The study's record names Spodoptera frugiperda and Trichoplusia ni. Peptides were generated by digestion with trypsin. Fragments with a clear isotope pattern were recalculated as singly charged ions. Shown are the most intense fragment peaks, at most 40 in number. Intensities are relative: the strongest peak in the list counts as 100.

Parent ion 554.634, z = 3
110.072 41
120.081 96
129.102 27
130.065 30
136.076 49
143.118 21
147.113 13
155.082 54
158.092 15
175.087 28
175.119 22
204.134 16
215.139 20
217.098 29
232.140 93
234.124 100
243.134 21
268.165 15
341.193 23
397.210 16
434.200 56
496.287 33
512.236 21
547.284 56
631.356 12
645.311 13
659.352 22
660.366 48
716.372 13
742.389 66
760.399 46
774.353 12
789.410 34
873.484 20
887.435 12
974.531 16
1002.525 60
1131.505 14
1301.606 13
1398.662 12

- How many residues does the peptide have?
  A total of 14 residues.

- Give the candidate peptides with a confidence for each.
  REPIYTLELLSDGR
Reliability: near certain

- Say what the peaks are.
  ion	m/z
y2	232.140
b6-H2O	742.389
b8	1002.525
y4	434.200
y5	547.284
immonium Y	136.076
y6	660.366
b6	760.399
y7	789.410
b4	496.287
b5	659.352
y1	175.119
internal LE	243.134
internal TL	215.139
b7	873.484
a8	974.531
y1-NH3	158.092
a5	631.356

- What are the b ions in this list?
  b4, b5, b6, b7 and b8.

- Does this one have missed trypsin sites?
  The number of missed sites is 1: after R1.